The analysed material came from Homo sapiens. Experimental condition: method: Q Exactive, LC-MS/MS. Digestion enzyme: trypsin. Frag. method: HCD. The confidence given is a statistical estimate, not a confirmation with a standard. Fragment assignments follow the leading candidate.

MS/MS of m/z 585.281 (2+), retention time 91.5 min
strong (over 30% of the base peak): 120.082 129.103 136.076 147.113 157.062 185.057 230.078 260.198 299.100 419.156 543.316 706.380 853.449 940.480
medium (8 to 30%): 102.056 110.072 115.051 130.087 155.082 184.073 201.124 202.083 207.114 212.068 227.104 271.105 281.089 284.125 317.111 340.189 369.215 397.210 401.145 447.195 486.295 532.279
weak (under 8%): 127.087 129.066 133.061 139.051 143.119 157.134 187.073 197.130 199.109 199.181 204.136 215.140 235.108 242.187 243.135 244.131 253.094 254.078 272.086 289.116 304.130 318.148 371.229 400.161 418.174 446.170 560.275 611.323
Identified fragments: 102.056: immonium E, 120.082: immonium F, 127.087: int(GP-CO), 129.103: y1-H2O, 130.087: y1-NH3, 136.076: immonium Y, 147.113: y1, 155.082: int(GP), 199.109: int(PE-CO), 202.083: a2, 207.114: int(SF-CO), 212.068: b2-H2O, 215.140: int(EL-CO), 227.104: int(PE), 230.078: b2, 235.108: int(SF), 242.187: y2-H2O, 243.135: int(EL), 260.198: y2, 284.125: int(GPE), 289.116: a3, 299.100: b3-H2O, 317.111: b3, 318.148: int(YGP), 340.189: int(PEL), 371.229: y3-H2O, 397.210: int(GPEL), 446.170: b4-H2O, 486.295: y4, 543.316: y5, 706.380: y6, 853.449: y7, 940.480: y8
ID: N(deam)NSFYGPELK (70%) or NN(deam)SFYGPELK (30%)